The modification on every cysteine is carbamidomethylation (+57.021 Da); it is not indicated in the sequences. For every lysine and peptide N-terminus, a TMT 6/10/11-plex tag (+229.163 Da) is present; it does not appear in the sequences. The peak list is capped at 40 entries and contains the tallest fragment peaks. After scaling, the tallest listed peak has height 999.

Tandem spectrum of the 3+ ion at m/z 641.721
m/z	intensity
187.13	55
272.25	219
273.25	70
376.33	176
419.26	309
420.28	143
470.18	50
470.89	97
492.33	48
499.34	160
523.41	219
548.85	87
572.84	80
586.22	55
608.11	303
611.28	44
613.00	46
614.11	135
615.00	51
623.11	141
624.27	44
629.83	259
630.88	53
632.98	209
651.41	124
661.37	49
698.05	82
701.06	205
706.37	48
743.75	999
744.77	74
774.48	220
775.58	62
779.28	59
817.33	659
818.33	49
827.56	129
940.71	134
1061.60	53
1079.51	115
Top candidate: IQTALAIGFQQFK, 99%
Mods: only the fixed ones; Theoretical neutral mass: 1922.1395 Da; Backbone bonds with an ion: 7 of 12; Source protein: Dynein-1-alpha heavy chain (PAPYR_6141, A0ABQ8UIC2); Residues the ladder does not order: I1-A6
Annotation: 376.33 y1; 470.89 b7 2+; 492.33 y6 2+; 499.34 b8 2+; 523.41 y2; 548.85 y7 2+; 572.84 b9 2+; 651.41 y3; 701.06 b11 2+; 774.48 b12 2+; 827.56 b6; 940.71 b7

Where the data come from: The sample under study is from Paratrimastix pyriformis. Sample details: material: cells; tmt channels: differential centrifugation subcellular fractions (LOPIT). For digestion, trypsin was used. Precursors were fragmented using CID; instrument: Orbitrap Fusion. Fragment masses are of low resolution, good to about 0.5 m/z.